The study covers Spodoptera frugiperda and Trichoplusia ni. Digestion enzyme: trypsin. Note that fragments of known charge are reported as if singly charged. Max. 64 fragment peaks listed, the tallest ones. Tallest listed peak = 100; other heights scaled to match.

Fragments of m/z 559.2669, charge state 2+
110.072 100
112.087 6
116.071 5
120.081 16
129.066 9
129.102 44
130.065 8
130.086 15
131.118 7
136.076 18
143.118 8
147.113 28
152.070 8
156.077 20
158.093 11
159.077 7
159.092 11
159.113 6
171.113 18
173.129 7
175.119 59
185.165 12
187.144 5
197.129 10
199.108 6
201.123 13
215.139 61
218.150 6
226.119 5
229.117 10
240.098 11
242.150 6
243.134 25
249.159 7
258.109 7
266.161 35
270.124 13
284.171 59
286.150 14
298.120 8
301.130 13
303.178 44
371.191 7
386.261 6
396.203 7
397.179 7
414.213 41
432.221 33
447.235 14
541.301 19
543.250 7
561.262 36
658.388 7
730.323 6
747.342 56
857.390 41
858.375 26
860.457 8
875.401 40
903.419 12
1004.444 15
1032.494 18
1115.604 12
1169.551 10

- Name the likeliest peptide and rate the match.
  {"LEQWEEQR": "99%"}

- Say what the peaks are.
  112.087,Imm-R-NH3
158.093,y1-NH3
159.092,Imm-W
175.119,y1
215.139,a2
240.098,EQ-H2O internal
243.134,b2
258.109,EQ internal
286.150,y2-NH3
303.178,y2
371.191,b3
414.213,y3-H2O
432.221,y3
543.250,y4-H2O
561.262,y4
730.323,y5-NH3
747.342,y5
857.390,y6-H2O
858.375,y6-NH3
875.401,y6
1004.444,y7

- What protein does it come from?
  Thyroid transcription factor 1-associated protein 26 homolog (LOC118277291, A0A9R0ERS0, Spodoptera frugiperda), residues 70 to 77 (other genes whose proteins hold it: 2).